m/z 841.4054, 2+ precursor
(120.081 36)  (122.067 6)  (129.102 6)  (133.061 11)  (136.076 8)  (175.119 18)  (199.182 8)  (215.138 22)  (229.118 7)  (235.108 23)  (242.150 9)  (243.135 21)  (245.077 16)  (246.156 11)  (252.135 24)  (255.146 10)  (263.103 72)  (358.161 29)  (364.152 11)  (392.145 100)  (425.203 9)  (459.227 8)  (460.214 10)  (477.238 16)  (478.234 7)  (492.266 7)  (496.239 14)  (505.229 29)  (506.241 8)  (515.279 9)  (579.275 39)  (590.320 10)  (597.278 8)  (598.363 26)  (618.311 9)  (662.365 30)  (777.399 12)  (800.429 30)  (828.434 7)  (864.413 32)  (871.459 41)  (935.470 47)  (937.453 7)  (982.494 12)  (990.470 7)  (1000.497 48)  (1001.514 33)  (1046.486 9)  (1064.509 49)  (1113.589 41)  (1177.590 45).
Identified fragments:
- 175.119: y1 +R
- 246.156: y2 +A
- 492.266: y4 +M[+15.9949]V
- 662.365: y6 +GI
- 777.399: y7 +D
- 935.470: y9 +AS
- 1064.509: y10 +E
- 1177.590: y11 +L
- 263.103: b2 +FD
- 392.145: b3 +E
- 505.229: b4 +I
- 618.311: b5 +L
- 598.363: y6-CH4SO
- 800.429: y8-CH4SO
- 871.459: y9-CH4SO
- 459.227: y9-H2O++
- 1046.486: y10-H2O
- 1113.589: y11-CH4SO
- 235.108: a2
- 364.152: a3
- 477.238: a4
- 590.320: a5
- 215.138: int EI-CO
- 243.135: int EI
- 245.077: int DE
- 358.161: int DEI
- 120.081: imm(F)
Ranked matches:
1. FDEILEASDGIM[+15.9949]VAR (99%)
Theoretical neutral mass: 1680.8029 Da
Mass error: -3.9 ppm

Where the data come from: The sample derives from Homo sapiens. Sample conditions: material: laser-microdissected kidney biopsy tissue (FFPE); clinical group: idiopathic nephrotic syndrome. The digesting enzyme was trypsin. The mass spectrometer used was Orbitrap Exploris 480, with HCD as the fragmentation method.